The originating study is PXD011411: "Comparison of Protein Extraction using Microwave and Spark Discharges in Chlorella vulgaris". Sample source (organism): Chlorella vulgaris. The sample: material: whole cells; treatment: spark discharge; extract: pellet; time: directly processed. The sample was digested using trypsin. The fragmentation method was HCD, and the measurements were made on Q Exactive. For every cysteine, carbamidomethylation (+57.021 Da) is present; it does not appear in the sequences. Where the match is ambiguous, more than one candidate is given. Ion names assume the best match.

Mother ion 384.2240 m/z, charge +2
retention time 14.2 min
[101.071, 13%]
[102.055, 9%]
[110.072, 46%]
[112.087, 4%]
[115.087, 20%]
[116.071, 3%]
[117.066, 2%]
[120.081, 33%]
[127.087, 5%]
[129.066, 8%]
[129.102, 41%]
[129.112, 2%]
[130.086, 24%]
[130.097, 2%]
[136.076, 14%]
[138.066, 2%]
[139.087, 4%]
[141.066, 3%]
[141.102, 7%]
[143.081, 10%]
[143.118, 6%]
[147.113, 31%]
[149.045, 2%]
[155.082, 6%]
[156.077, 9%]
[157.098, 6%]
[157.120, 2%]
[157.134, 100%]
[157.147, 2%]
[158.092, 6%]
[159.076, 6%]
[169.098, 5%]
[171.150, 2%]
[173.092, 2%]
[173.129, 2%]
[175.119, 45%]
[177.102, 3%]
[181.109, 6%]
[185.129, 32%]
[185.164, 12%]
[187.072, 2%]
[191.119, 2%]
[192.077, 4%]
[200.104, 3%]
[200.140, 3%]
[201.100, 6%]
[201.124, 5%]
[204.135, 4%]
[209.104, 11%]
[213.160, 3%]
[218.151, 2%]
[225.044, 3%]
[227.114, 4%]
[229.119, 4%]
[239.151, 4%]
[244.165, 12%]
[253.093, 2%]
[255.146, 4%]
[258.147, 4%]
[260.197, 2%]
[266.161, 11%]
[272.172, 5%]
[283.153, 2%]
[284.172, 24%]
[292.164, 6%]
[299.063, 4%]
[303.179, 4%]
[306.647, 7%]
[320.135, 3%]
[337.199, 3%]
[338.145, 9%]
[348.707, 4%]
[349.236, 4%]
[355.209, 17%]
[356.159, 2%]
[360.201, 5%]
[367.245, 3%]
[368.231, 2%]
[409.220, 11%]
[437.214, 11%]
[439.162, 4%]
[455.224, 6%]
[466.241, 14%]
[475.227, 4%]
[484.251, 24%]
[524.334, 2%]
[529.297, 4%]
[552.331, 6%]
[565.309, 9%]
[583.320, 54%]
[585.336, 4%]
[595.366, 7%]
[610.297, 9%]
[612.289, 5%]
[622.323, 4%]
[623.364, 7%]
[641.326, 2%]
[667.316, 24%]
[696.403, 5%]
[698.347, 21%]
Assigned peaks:
y1+: 147.113
y2+: 284.172
y3+: 355.209
y4+: 484.251
y5+: 583.320
y5++: 292.164
y6+: 696.403
y6++: 348.707
b2+: 185.129
y1-H2O+: 129.102
y1-NH3+: 130.086
y2-H2O+: 266.161
y3-H2O+: 337.199
y4-H2O+: 466.241
y5-H2O+: 565.309
a2+: 157.134
internal AH-CO: 181.109
internal LV-CO: 185.164
internal VE-CO: 201.124
internal AH: 209.104
internal LV: 213.160
internal VE: 229.119
internal EAH-H2O: 320.135
internal EAH: 338.145
internal VEAH: 437.214
imm E: 102.055
imm H: 110.072
Suggested sequence: ALVEAHK
Confidence: confident, 99%
PTMs: none; Calculated monoisotopic mass: 766.4337 Da; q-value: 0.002; Source protein: Thioredoxin (D9Q98_007762, A0A9D4THJ6); Location: 101-107; Organism: Chlorella vulgaris; Observed mass: 766.433 Da; Residues the ladder does not order: none